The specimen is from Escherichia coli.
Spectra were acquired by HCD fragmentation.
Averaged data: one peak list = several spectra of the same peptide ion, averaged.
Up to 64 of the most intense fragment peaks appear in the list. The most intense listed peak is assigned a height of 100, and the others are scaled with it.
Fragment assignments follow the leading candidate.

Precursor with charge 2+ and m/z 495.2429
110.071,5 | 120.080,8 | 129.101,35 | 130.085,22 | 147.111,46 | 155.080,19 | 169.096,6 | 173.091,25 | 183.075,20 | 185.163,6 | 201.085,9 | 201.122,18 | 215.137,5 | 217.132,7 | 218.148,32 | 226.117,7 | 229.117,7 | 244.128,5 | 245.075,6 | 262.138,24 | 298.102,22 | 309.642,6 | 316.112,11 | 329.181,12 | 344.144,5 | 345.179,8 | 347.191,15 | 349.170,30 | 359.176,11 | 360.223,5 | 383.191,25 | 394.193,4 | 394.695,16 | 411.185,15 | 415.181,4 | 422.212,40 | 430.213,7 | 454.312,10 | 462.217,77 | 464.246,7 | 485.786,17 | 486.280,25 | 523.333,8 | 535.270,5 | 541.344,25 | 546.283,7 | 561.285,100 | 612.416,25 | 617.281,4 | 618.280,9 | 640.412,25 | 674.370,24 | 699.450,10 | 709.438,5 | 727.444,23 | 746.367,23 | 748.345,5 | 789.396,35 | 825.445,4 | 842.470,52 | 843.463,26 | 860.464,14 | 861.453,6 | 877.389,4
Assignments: y1 +K 147.111; y2 +A 218.148; y3 +E 347.191; y4 +D 462.217; y5 +V 561.285; y6 +L 674.370; y7 +D 789.396; b2 +EA 201.085; b3 +D 316.112; y1-H2O 129.101; y1-NH3 130.085; y2-NH3 201.122; y3-H2O 329.181; b2-H2O 183.075; b3-H2O 298.102; b4-H2O 411.185; a2 173.091; int DL 229.117; int DE 245.075; int VDE 344.144; int VDEA 415.181
First choice: EADLVDEAK (0.99)
Elemental formula: C41H68N10O18 | Calculated mass: 988.4713 Da | Share of listed intensity explained: 48% | Bond coverage: 7 of 8 | Taxon: Escherichia coli | Stretches of unproven order: E1-A2